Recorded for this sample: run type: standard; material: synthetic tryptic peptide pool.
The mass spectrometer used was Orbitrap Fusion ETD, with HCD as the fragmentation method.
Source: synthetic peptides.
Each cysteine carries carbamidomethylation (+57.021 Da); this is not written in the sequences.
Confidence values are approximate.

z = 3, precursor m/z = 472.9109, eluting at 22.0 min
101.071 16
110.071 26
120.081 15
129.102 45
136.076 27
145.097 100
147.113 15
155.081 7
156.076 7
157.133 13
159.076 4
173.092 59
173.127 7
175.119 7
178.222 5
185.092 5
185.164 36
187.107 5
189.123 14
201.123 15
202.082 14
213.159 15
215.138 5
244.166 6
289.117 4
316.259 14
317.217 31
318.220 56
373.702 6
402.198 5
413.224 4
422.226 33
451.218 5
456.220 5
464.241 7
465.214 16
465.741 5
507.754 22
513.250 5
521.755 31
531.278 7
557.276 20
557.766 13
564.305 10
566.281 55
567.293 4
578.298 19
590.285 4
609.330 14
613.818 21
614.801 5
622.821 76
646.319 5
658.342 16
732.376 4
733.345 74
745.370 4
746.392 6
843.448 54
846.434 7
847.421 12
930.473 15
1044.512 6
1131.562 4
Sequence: TALSNSPHSRYLA
Match probability: 0.99
PTMs: none
Elemental formula: C61H97N19O20
Explained intensity: 51%
Bonds covered: 8 of 12
Stretches of unproven order: S9-A13
Fragment assignments: 110.07 immonium H | 136.08 immonium Y | 145.10 a2 | 155.08 b2-H2O | 173.09 b2 | 173.13 internal LS-CO | 185.09 internal SP | 201.12 internal LS | 202.08 internal SN | 289.12 internal SNS | 373.70 y6^2+ | 402.20 internal LSNS | 413.22 y7-H2O^2+ | 422.23 y7^2+ | 465.74 y8^2+ | 557.77 y10-NH3^2+ | 566.28 y10^2+ | 609.33 y5 | 613.82 y11-H2O^2+ | 622.82 y11^2+ | 658.34 y12^2+ | 746.39 y6 | 843.45 y7 | 930.47 y8 | 1044.51 y9 | 1131.56 y10